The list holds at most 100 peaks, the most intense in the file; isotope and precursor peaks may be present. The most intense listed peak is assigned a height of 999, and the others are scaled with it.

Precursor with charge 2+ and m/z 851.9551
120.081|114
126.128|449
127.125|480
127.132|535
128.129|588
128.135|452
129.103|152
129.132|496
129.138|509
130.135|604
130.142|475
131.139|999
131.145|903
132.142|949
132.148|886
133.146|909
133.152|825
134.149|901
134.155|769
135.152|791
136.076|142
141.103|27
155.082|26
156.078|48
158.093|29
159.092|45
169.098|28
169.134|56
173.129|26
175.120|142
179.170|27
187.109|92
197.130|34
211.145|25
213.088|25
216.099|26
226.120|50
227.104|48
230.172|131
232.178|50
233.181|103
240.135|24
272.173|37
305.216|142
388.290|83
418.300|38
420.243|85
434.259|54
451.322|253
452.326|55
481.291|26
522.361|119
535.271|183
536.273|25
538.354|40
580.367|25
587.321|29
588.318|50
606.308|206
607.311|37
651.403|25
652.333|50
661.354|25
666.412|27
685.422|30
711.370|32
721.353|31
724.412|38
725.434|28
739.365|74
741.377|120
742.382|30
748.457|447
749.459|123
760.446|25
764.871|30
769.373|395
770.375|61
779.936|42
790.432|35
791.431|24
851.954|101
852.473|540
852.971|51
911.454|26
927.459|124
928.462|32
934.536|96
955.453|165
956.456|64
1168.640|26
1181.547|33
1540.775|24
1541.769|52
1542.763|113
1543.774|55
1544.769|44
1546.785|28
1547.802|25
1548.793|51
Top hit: (+304.21)-DDAYWPEAK(+304.21) - 99%
Formula: C66[13C]14H117N13[15N]4O23
Monoisotopic mass: 1701.8859 Da
Mass error: +5.7 ppm
Explained intensity: 83%
Backbone bonds with an ion: 8 of 8
Source protein: Scaffold attachment factor B1 (Safb, D3YXK2)
Position in protein: 742-750
Organism: Mus musculus
Measured neutral mass: 1701.896 Da
Residues the ladder does not order: none
Peak identities:
| m/z | ion |
|---|---|
| 451.322 | y1 |
| 522.361 | y2 |
| 651.403 | y3 |
| 748.457 | y4 |
| 934.536 | y5 |
| 1168.640 | y7 |
| 420.243 | b1 |
| 535.271 | b2 |
| 606.308 | b3 |
| 769.373 | b4 |
| 955.453 | b5 |
| 1181.547 | b7 |
| 741.377 | a4 |
| 927.459 | a5 |
| 851.954 | p++ |
| 227.104 | internal PE |
| 136.076 | Imm-Y |
| 159.092 | Imm-W |
| 305.216 | intact tag |
| 126.128 | reporter |
| 127.125 | reporter |
| 127.132 | reporter |
| 128.129 | reporter |
| 128.135 | reporter |
| 129.132 | reporter |
| 129.138 | reporter |
| 130.135 | reporter |
| 130.142 | reporter |
| 131.139 | reporter |
| 131.145 | reporter |
| 132.142 | reporter |
| 132.148 | reporter |
| 133.146 | reporter |
| 133.152 | reporter |
| 134.149 | reporter |
| 134.155 | reporter |
| 135.152 | reporter |
| 452.326 | y1 M+1 |
| 536.273 | b2 M+1 |
| 607.311 | b3 M+1 |
| 742.382 | a4 M+1 |
| 749.459 | y4 M+1 |
| 770.375 | b4 M+1 |
| 928.462 | a5 M+1 |
| 956.456 | b5 M+1 |

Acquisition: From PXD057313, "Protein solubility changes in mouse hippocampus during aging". Sample: Mus musculus. Recorded for this sample: run type: fraction series; material: hippocampus; fraction: 34. The proteins had been digested by trypsin. Fragmentation by HCD; spectra measured on Orbitrap Exploris 480.